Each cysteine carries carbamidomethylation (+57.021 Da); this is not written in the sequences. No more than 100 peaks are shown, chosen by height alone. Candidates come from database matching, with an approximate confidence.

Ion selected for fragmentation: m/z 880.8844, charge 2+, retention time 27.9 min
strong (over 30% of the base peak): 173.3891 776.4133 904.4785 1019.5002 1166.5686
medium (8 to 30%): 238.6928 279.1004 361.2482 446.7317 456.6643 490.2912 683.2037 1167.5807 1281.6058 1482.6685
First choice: YDSNDFDQSQAETLK
Match confidence: 0.99
Formula: C74H109N19O31
Intensity explained: 64%
From protein: Leucine-specific-binding protein (livK, A0A0D8FQH3)
Species: Ferrimicrobium acidiphilum
Measured neutral mass: 1759.754 Da
Peptide ends: one end was not made by the enzyme
Peak identities: 279.10 [b2]; 361.25 [y3]; 490.29 [y4]; 776.41 [y7]; 904.48 [y8]; 1019.50 [y9]; 1166.57 [y10]; 1167.58 [y10 13C]; 1281.61 [y11]; 1482.67 [y13]

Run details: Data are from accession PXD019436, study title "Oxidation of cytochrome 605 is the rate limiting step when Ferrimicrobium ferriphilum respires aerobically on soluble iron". Taxonomy: Ferrimicrobium acidiphilum DSM 19497. Conditions of this sample: run type: fraction series; strain: DSM 19497; material: cells; fraction: basic reverse phase fraction 03. Proteolysis was carried out with trypsin. The measurements used Orbitrap Fusion as the mass spectrometer and HCD for fragmentation.